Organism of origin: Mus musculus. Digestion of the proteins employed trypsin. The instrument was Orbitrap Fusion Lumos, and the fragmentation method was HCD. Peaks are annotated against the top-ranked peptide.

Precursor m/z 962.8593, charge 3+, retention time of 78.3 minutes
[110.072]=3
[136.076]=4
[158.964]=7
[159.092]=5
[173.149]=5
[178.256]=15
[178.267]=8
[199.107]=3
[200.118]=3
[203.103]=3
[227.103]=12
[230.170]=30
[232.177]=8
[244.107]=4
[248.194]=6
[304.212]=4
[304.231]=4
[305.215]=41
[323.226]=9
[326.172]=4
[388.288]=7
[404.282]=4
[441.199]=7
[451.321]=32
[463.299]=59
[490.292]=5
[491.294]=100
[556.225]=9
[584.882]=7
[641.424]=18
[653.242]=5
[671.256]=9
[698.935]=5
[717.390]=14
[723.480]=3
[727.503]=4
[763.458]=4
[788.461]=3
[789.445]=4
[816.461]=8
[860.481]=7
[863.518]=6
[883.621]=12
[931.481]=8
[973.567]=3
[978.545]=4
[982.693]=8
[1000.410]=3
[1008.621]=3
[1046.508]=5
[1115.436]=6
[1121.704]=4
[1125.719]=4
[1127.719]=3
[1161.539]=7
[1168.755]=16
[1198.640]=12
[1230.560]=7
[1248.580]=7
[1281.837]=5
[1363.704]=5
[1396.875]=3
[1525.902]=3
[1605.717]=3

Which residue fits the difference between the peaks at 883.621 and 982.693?
The spacing comes out at 99.072. That corresponds to valine (V), residue mass 99.068.

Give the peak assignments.
451.321 y1; 883.621 y2; 982.693 y3; 1168.755 y5; 584.882 y5^2; 1281.837 y6; 641.424 y6^2; 1396.875 y7; 698.935 y7^2; 1525.902 y8; 763.458 y8^2; 863.518 y10^2; 978.545 y12^2; 1198.640 y16^2; 491.294 b1; 717.390 b3; 816.461 b4; 931.481 b5; 1046.508 b6; 1161.539 b7; 1248.580 b8; 1605.717 b11; 1230.560 b8-18; 463.299 a1; 788.461 a4; 199.107 int(PE-28); 227.103 int(PE); 326.172 int(PEV); 441.199 int(PEVD); 556.225 int(PEVDD); 671.256 int(PEVDDD); 159.092 W immonium; 305.215 cleaved tag

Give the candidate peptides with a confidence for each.
[TMTpro]-WPEVDDDSIEDLGEVK[TMTpro]K[TMTpro]
Match probability: 0.99

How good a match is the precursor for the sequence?
Since the calculated m/z is 962.8566, the error works out to +2.8 ppm.